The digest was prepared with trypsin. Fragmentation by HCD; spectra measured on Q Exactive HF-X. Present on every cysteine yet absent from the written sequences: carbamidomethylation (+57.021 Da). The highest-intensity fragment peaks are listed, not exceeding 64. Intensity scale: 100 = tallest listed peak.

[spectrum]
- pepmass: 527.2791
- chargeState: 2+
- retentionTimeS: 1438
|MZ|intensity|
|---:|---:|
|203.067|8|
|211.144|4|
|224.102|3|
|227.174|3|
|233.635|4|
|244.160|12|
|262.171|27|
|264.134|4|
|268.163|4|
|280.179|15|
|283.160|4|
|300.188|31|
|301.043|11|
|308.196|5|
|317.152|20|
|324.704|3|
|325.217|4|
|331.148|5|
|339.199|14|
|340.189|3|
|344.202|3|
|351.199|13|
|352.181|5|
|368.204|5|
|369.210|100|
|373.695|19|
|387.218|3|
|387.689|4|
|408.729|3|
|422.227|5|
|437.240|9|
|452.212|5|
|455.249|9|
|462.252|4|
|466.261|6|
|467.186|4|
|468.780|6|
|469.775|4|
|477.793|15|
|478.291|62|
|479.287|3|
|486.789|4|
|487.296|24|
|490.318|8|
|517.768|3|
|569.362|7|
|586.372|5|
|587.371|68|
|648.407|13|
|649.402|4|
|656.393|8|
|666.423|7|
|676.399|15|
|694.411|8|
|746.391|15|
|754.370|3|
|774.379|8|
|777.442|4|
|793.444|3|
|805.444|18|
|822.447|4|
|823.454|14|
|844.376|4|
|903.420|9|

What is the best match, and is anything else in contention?
- R[Label:13C(6)]HS[Phospho]PPIEK[Label:2H(4)] (0.99)

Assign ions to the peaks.
y2 +EK[Label:2H(4)]	280.179
y4 +PI	490.318
y5 +P	587.371
y6 +S[Phospho]	754.370
b2 +R[Label:13C(6)]H	300.188
b3 +S[Phospho]	467.186
b5^2 +PP	331.148
b6 +I	774.379
b6^2	387.689
b7 +E	903.420
b7^2	452.212
y2-H2O	262.171
y5-H2O	569.362
y6-H3PO4	656.393
y7-H3PO4	793.444
b2-NH3	283.160
b3-H3PO4	369.210
b4-H3PO4	466.261
b4-H3PO4^2	233.635
b6-H3PO4	676.399
b7-H3PO4	805.444
p-H3PO4^2	478.291
internal PI	211.144
internal PPI	308.196
internal PIE	340.189
internal PPIE	437.240

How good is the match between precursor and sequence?
Error +2.2 ppm vs. calculated m/z 527.2779.